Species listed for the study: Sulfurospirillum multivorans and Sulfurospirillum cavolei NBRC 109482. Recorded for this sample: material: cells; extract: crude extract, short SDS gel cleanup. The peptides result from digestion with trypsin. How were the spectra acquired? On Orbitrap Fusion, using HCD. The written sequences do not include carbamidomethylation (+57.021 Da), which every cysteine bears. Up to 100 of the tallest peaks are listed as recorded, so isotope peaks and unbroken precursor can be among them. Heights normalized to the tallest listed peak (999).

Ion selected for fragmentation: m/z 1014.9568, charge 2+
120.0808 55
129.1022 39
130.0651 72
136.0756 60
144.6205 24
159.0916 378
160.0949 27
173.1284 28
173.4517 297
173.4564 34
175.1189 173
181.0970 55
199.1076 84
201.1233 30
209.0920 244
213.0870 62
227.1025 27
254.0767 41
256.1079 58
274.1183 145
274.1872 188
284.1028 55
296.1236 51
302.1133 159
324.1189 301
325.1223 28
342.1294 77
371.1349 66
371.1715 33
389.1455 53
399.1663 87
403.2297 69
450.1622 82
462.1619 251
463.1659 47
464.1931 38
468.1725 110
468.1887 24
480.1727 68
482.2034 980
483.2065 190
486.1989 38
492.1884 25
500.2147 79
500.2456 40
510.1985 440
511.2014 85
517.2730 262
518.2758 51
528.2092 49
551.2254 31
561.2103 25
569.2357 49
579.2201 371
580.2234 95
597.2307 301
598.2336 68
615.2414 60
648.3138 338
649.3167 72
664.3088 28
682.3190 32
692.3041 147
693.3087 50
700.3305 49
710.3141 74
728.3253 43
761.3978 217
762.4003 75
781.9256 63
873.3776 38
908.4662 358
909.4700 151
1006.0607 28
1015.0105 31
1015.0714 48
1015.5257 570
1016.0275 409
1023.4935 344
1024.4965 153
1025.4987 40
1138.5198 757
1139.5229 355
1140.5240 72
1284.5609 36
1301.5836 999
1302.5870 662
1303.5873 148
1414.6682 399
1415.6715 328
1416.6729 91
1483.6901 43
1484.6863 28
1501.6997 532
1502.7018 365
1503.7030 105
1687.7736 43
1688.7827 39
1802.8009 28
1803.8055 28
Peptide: EPDWSLYDDFLMNEVR 0.99
Molecular formula: C91H129N21O30S
Backbone bonds with an ion: 14 of 15
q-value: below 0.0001
Protein match: Pyruvate-ferredoxin/flavodoxin oxidoreductase (por, A0AA86AQI5)
Residues: 1127-1142
Organism: Sulfurospirillum multivorans
Precursor neutral mass: 2027.899 Da
Residues the ladder does not order: E1-P2
Peaks accounted for: 175.1189 y1+ | 274.1872 y2+ | 403.2297 y3+ | 517.2730 y4+ | 648.3138 y5+ | 761.3978 y6+ | 908.4662 y7+ | 1023.4935 y8+ | 1138.5198 y9+ | 1301.5836 y10+ | 1414.6682 y11+ | 1501.6997 y12+ | 1687.7736 y13+ | 1802.8009 y14+ | 227.1025 b2+ | 342.1294 b3+ | 528.2092 b4+ | 615.2414 b5+ | 728.3253 b6+ | 500.2456 y4-NH3+ | 1284.5609 y10-NH3+ | 1483.6901 y12-H2O+ | 209.0920 b2-H2O+ | 324.1189 b3-H2O+ | 510.1985 b4-H2O+ | 597.2307 b5-H2O+ | 710.3141 b6-H2O+ | 873.3776 b7-H2O+ | 199.1076 a2+ | 500.2147 a4+ | 700.3305 a6+ | 173.1284 int. SL-CO | 201.1233 int. SL | 213.0870 int. PD | 256.1079 int. WS-H2O | 274.1183 int. WS | 302.1133 int. DW | 371.1349 int. DWS-H2O | 389.1455 int. DWS | 399.1663 int. PDW | 486.1989 int. PDWS | 120.0808 F immonium | 136.0756 Y immonium | 159.0916 W immonium | 160.0949 W immonium isotope | 325.1223 b3-H2O+ isotope | 511.2014 b4-H2O+ isotope | 518.2758 y4+ isotope | 598.2336 b5-H2O+ isotope | 649.3167 y5+ isotope | 762.4003 y6+ isotope | 909.4700 y7+ isotope | 1024.4965 y8+ isotope | 1025.4987 y8+ 2nd isotope | 1139.5229 y9+ isotope | 1140.5240 y9+ 2nd isotope | 1302.5870 y10+ isotope | 1303.5873 y10+ 2nd isotope | 1415.6715 y11+ isotope | 1416.6729 y11+ 2nd isotope | 1484.6863 y12-H2O+ isotope | 1502.7018 y12+ isotope | 1503.7030 y12+ 2nd isotope | 1688.7827 y13+ isotope | 1803.8055 y14+ isotope